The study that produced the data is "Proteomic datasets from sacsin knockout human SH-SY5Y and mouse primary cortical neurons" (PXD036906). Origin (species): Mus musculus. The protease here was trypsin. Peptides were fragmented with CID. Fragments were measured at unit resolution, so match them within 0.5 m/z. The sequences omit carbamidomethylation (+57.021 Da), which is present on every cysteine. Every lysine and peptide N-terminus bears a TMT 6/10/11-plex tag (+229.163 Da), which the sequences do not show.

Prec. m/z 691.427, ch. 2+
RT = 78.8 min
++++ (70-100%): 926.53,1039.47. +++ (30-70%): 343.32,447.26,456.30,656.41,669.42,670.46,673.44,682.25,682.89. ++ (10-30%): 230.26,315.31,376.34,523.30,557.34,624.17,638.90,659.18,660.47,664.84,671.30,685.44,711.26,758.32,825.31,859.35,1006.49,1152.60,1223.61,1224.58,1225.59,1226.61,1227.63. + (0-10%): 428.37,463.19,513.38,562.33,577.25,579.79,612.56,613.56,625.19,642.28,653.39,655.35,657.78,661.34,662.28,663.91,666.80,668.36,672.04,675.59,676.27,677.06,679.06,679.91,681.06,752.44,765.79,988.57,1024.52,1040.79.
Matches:
1. IITNSTFK (99%)
Modified residues: only the fixed ones; Calculated mass: 1380.8382 Da; Matched intensity: 45%; Bond coverage: 7 of 7; Precursor neutral mass: 1380.839 Da; Order not fixed by the main ion series: none
Annotated peaks: y1 +K at 376.34, y2 +F at 523.30, y3 +T at 624.17, y4 +S at 711.26, y5 +N at 825.31, y6 +T at 926.53, y7 +I at 1039.47, b1 +I at 343.32, b2 +I at 456.30, b3 +T at 557.34, b5 +NS at 758.32, b6 +T at 859.35, b7 +F at 1006.49, b4-H2O at 653.39, b7-H2O at 988.57, a1 at 315.31, a2 at 428.37, prec-H2O++ at 682.25, y3 iso1 at 625.19